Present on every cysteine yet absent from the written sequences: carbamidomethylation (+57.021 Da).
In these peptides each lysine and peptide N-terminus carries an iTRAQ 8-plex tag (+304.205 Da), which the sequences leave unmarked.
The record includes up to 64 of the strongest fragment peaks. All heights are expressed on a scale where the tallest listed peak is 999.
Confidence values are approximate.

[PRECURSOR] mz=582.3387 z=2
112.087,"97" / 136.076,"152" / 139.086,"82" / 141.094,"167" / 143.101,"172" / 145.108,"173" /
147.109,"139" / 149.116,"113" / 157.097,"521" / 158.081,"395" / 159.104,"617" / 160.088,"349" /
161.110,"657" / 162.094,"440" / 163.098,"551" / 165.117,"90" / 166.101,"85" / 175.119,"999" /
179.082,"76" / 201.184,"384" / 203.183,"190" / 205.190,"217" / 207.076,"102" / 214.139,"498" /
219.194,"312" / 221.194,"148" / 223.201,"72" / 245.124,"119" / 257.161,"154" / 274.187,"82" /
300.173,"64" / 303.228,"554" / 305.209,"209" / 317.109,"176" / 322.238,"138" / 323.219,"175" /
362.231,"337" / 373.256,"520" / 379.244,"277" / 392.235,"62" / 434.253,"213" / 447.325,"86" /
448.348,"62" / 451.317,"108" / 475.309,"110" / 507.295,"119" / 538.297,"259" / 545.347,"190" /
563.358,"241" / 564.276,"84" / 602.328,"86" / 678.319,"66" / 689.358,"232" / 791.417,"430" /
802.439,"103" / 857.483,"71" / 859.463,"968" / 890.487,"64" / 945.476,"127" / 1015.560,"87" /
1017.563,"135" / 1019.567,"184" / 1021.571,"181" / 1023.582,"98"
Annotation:
| m/z | ion |
|---|---|
| 175.119 | y1 |
| 373.256 | y3 |
| 791.417 | b6 |
| 362.231 | b1 |
| 689.358 | y7 |
| 317.109 | internal SGGD |
| 257.161 | y2-NH3 |
| 802.439 | y8 |
| 112.087 | immonium R-NH3 |
| 447.325 | a2 |
| 602.328 | y6 |
| 274.187 | y2 |
| 890.487 | b7 |
Plausible peptides: {"GISGGDVVR": "99%"}
PTMs: only the fixed ones
Molecular formula: C42[13C]7H86N15[15N]O16
Theoretical neutral mass: 1162.6613 Da
Intensity explained: 22%
Observed mass: 1162.663 Da
Order not shown by the fragments: G4-D6

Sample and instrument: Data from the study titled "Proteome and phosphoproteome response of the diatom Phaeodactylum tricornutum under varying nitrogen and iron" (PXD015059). The material is from Phaeodactylum tricornutum. Sample details: material: cells. The protease used was trypsin. The peptides were measured on LTQ Orbitrap Velos.